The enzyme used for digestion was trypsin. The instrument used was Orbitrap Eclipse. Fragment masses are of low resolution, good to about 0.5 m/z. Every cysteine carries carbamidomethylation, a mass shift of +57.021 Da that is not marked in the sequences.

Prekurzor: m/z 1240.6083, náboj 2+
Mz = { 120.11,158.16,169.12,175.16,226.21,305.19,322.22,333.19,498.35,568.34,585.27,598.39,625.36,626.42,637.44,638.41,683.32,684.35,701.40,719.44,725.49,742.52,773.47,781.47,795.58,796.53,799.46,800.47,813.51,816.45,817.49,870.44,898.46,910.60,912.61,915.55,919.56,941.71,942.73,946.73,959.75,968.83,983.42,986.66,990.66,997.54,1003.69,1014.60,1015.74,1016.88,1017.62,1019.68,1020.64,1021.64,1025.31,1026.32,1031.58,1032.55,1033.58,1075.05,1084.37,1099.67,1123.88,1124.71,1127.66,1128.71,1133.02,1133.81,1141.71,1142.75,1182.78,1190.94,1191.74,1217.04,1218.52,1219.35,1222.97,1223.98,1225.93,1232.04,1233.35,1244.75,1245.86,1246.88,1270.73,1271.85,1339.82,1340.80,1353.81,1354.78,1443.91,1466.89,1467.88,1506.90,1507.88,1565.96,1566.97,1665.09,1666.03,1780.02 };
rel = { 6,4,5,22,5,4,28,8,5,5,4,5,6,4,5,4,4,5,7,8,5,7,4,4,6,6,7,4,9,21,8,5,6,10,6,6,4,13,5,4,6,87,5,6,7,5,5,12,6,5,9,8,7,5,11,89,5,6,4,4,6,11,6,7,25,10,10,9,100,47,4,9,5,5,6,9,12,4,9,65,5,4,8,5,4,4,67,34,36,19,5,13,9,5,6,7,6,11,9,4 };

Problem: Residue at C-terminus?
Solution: It is arginine (R).

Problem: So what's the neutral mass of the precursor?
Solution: 2479.202 Da, found by subtracting 1.00728 from the m/z and multiplying the difference by 2.

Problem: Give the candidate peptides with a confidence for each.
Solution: VSQDDRDVVLPDGTAVASGFEFR - almost certain, 99%

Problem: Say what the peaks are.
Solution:
y11	1141.71
y19^2	1026.32
y18^2	968.83
b12	1339.82
precursor-H2O^2	1232.04
y11 M+1	1142.75
y13	1353.81
b12 M+1	1340.80
y2	322.22
b10	1127.66
y1	175.16
b7	816.45
y13 M+1	1354.78
y14	1466.89
b9	1014.60
y16	1665.09
a10	1099.67
b10 M+1	1128.71
y14 M+1	1467.88
y16 M+1	1666.03
y7	813.51
b7 M+1	817.49
y15	1565.96
y11-NH3	1124.71
y6	742.52
b6	701.40
b7-NH3	799.46
b8	915.55
y7-H2O	795.58
y8	912.61
a9	986.66
y15 M+1	1566.97
b9 M+1	1015.74
b8-NH3	898.46
imm(F)	120.11
b2-H2O	169.12
b9-NH3	997.54
y5-H2O	637.44
b6-NH3	684.35
y4	598.39
y6-NH3	725.49
y2-NH3	305.19
y17	1780.02
y1-NH3	158.16
b7-NH3 M+1	800.47

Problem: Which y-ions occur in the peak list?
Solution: y1, y2, y4, y6, y7, y8, y11, y13, y14, y15, y16, y17, y18 and y19.

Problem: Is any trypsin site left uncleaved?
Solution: 1 (after R6).

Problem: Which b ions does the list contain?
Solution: b6, b7, b8, b9, b10 and b12.